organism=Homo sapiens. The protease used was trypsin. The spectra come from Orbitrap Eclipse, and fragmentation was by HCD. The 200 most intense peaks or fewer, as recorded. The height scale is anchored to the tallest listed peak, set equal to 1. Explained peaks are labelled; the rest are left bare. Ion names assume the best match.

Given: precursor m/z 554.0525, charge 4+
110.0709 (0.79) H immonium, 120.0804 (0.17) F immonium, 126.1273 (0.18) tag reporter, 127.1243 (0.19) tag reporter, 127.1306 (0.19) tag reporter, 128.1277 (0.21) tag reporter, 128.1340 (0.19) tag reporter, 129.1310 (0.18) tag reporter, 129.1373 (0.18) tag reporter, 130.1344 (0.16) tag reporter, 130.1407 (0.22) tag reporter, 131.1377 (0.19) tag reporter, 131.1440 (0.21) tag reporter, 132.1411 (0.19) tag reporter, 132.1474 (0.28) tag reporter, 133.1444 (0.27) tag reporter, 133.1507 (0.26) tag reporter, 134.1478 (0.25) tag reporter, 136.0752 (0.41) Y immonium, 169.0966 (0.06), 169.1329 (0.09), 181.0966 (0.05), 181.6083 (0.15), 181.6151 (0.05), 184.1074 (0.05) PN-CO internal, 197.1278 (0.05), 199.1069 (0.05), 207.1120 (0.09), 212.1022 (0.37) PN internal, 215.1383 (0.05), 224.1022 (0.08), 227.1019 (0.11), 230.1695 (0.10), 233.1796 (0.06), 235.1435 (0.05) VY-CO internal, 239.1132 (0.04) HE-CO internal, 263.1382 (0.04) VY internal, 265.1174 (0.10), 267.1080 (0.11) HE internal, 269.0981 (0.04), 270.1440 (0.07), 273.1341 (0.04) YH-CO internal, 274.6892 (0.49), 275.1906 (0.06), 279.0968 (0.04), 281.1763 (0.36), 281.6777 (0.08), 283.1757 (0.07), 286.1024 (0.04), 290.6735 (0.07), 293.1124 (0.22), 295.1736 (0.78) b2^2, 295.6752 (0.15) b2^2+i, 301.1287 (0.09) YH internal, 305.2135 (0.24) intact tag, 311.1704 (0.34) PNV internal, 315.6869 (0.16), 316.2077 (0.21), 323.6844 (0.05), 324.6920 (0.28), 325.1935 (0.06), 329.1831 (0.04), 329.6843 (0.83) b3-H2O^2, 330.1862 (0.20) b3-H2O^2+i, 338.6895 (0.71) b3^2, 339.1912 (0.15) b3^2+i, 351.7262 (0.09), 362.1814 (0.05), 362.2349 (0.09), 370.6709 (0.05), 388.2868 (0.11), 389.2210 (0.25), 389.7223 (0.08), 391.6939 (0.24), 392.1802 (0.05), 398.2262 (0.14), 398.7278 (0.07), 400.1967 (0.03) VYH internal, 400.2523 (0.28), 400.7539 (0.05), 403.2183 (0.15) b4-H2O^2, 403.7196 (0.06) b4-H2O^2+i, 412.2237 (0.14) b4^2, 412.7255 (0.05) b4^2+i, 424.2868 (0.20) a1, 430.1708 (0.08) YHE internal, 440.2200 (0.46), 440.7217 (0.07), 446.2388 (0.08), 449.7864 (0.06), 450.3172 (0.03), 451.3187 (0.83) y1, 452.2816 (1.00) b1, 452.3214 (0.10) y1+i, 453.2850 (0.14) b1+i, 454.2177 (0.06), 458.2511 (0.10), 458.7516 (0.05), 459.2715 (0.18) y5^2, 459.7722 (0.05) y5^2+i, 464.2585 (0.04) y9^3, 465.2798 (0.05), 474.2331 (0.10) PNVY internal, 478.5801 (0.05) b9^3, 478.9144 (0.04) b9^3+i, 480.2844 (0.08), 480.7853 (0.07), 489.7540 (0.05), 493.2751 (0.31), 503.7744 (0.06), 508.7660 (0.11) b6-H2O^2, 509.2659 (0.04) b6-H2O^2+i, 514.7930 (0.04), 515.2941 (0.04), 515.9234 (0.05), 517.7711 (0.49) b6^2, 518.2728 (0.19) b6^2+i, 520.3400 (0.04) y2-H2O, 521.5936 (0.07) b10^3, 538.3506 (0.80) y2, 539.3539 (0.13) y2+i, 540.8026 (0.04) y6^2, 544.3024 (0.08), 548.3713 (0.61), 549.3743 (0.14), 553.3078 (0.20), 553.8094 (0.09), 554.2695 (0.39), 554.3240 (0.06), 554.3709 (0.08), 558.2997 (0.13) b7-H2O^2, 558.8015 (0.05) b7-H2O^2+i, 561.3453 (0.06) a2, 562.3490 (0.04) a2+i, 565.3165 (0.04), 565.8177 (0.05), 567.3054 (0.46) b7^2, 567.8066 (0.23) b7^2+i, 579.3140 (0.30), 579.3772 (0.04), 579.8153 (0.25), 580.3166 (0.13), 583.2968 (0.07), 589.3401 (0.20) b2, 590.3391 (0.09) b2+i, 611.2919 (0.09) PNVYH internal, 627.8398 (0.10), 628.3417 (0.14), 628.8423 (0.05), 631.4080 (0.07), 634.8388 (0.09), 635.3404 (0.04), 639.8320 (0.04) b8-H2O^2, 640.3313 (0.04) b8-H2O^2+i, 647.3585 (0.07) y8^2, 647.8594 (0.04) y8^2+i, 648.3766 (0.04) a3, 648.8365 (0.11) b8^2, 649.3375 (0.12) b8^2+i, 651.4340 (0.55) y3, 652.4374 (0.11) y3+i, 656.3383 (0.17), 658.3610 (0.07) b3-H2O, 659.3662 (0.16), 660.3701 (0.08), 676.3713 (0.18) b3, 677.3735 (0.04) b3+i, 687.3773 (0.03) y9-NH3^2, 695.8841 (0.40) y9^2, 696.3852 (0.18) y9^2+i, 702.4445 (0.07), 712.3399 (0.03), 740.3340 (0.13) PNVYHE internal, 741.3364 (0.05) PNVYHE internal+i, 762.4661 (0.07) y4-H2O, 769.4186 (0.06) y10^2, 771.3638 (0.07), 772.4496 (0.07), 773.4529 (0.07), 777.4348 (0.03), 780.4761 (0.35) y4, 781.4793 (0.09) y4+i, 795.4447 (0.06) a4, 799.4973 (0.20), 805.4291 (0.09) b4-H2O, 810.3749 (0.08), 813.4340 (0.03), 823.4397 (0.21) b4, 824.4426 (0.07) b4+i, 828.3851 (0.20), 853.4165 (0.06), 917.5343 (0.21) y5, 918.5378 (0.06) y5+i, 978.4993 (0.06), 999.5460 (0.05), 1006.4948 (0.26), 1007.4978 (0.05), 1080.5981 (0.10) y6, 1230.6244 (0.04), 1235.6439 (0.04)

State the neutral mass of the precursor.
2212.181 Da. Working: subtract the proton mass 1.00728 from the m/z, then multiply by 4.

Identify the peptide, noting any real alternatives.
[TMTpro]-FHSFPNVYHELSK[TMTpro] (0.99)

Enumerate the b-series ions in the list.
b1, b2, b3, b4, b6, b7, b8, b9 and b10.

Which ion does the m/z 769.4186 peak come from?
m/z 769.4186 is y10^2: the last 10 residues (FPNVYHELSK), charge 2+.